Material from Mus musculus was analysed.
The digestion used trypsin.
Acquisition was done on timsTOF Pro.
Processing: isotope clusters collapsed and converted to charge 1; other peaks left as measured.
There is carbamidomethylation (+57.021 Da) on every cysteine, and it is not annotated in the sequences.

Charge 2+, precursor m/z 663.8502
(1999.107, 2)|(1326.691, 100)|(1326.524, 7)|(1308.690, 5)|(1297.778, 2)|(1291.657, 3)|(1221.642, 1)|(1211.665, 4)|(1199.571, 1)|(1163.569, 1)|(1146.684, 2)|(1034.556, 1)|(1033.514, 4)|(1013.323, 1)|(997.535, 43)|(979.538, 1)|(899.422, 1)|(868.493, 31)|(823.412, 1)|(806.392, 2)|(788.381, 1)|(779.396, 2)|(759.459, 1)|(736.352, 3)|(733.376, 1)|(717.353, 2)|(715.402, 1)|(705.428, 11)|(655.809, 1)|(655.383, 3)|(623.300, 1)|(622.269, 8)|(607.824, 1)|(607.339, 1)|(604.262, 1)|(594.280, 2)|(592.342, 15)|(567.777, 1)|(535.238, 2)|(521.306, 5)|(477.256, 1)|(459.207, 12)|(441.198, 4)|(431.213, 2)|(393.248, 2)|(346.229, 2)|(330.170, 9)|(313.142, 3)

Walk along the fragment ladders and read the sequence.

A neutral mass of 1325.686 Da follows from the precursor at m/z 663.8502 with charge 2+.

y series, reading in from the C-terminus, initial value water plus a proton (19.018):
y? 393.248: +374.230 = an unread stretch
y? 521.306: +128.058 = Q
y? 592.342: +71.036 = A
y? 705.428: +113.086 = L/I
y? 868.493: +163.065 = Y
y? 997.535: +129.042 = E
y? 1211.665: +214.130 = a gap, perhaps L/I + T
Remaining mass between the last y ion and MH+: 115.03 = D

b fragments, read from the N-terminus, starting with one proton (1.007):
b? 330.170: +329.163 = an unread stretch
b? 459.207: +129.037 = E
b? 622.269: +163.062 = Y
b? 806.392: +184.123 = a gap, perhaps A + L/I
b? 1033.514: +227.122 = a gap, perhaps A + R, or L/I + N, or Q + V
Taking water and the last b ion from MH+ leaves 275.17 = a gap, perhaps F + K

The complement of y 393.248 lies 99.06 from b 1033.514: V

Result: D<gap 214.130>EYLAQV<gap 275.17>, incomplete where a mass is shown. L = Leu or Ile.

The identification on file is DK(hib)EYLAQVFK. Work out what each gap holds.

214.130: K(hib), 214.132 by calculation
275.17: FK, 275.163 by calculation
The whole peptide comes to 1325.687 Da, against 1325.686 measured.

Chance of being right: 90%
What each peak is: b_2-NH3 at 313.142; b_2 at 330.170; y_3 at 393.248; a_3 at 431.213; b_3-H2O at 441.198; b_3 at 459.207; y_4 at 521.306; y_5 at 592.342; a_4 at 594.280; b_4-H2O at 604.262; b_4 at 622.269; y_6 at 705.428; b_5-H2O at 717.353; b_6-H2O at 788.381; b_6 at 806.392; y_7 at 868.493; y_8 at 997.535; b_8 at 1033.514; b_9-NH3 at 1163.569; y_9 at 1211.665; prec at 1326.691